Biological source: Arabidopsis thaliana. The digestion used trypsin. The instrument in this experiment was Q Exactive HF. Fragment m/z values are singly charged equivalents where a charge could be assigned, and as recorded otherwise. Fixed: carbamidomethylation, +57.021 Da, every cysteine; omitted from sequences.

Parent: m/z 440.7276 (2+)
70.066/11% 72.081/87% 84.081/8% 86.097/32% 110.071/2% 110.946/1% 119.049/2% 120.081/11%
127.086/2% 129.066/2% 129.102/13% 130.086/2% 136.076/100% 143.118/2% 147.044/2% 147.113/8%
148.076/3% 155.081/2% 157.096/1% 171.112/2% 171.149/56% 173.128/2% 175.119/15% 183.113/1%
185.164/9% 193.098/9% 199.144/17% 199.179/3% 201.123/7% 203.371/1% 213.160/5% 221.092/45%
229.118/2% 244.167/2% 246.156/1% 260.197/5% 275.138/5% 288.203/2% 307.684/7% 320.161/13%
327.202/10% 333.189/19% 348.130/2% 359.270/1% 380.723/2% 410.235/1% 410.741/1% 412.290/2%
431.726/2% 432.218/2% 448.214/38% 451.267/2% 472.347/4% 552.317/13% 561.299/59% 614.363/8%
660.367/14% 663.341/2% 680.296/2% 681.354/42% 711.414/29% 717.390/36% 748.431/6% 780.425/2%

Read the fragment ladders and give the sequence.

The neutral mass is 879.441 Da for the 2+ precursor at m/z 440.7276.

With water plus a proton (19.018) as the starting point, the y ladder from the C-terminus reads:
y1 175.119: +156.101 = R
y2 246.156: +71.037 = A
y3 333.189: +87.033 = S
y4 448.214: +115.025 = D
y5 561.299: +113.085 = L/I
y6 660.367: +99.068 = V
y7 717.390: +57.023 = G
Whole peptide (MH+) minus the last y ion: 163.06 = Y

b ions read from the N-terminal end; the starting point is a proton (1.007):
b2 221.092: +220.085 = tentatively G + Y, order unknown
b3 320.161: +99.069 = V

Sequence matched: YGVLDSAR (theoretical mass 879.445 Da). The masses do not tell L from I, so that choice is not read from the ladders.

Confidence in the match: firm, 99%
Annotated peaks:
Imm-V	72.081
Imm-L/I	86.097
int. GV-CO	129.102
Imm-Y	136.076
int. GV	157.096
y1	175.119
int. VL-CO	185.164
a2	193.098
int. LD-CO	201.123
int. VL	213.160
b2	221.092
int. LD	229.118
y2	246.156
b3	320.161
y3	333.189
parent-H2O++	431.726
parent-NH3++	432.218
y4	448.214
y5	561.299
y6	660.367
y7	717.390